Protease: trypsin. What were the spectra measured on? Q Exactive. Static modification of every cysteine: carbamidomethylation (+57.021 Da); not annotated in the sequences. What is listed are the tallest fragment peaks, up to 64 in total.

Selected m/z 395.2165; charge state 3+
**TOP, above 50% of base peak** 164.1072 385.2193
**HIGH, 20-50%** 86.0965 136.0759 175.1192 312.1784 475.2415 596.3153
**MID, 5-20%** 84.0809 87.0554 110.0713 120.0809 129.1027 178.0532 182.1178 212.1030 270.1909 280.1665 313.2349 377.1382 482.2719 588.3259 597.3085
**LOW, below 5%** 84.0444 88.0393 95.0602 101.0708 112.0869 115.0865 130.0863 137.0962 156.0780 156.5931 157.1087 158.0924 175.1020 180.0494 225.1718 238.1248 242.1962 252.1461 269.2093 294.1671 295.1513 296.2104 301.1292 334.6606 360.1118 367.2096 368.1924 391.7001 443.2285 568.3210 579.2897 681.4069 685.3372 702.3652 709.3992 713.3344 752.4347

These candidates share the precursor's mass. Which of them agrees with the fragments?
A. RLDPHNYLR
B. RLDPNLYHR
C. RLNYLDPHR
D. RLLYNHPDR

Result: B, RLDPNLYHR. The b and y ions that match come to 5 for A, 12 for B, 4 for C and 2 for D.

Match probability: 99%
Ions assigned: y1 175.1192, y2 312.1784, y2++ 156.5931, y3 475.2415, y3++ 238.1248, y4 588.3259, y5 702.3652, b2 270.1909, b3 385.2193, b4 482.2719, b5 596.3153, b6 709.3992, y1-H2O 157.1087, y1-NH3 158.0924, y2-H2O 294.1671, y2-NH3 295.1513, y5-NH3 685.3372, y6-NH3++ 391.7001, b3-H2O 367.2096, b3-NH3 368.1924, b5-NH3 579.2897, a2 242.1962, a5 568.3210, a6 681.4069, PN internal 212.1030, YH internal 301.1292, imm. L/I 86.0965, imm. N 87.0554, imm. D 88.0393, imm. H 110.0713, imm. R-NH3 112.0869, imm. Y 136.0759